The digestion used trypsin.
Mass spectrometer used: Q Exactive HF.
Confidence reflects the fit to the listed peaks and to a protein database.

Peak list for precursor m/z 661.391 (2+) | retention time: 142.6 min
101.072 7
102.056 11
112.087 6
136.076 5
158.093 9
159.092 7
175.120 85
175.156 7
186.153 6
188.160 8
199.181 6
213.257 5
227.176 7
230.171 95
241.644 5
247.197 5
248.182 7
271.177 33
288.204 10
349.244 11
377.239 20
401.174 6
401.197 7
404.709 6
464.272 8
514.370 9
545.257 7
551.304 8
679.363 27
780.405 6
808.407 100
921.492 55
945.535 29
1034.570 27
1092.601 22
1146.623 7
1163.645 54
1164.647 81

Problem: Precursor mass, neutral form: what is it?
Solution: Evaluating 2 × (m/z − 1.00728) gives 1320.767 Da.

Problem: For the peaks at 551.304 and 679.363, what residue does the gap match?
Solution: The difference is 128.059, which corresponds to glutamine (Q), residue mass 128.059.

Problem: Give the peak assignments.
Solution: 175.120 y1 | 288.204 y2 | 514.370 y4 | 945.535 y8 | 377.239 b1 | 464.272 b2 | 551.304 b3 | 679.363 b4 | 808.407 b5 | 921.492 b6 | 1034.570 b7 | 158.093 y1-17 | 271.177 y2-17 | 349.244 a1 | 780.405 a5 | 199.181 int LI-28 | 227.176 int LI | 101.072 Imm-Q | 102.056 Imm-E | 112.087 Imm-R-17 | 230.171 cleaved tag

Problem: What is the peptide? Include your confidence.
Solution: (+229.16)-FSSQELILR (0.99)

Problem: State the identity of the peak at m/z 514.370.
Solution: For m/z 514.370, the assignment is y4: the last 4 residues (LILR), charge 1+.

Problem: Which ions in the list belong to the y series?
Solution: y1, y2, y4 and y8.

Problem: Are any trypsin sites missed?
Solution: None present.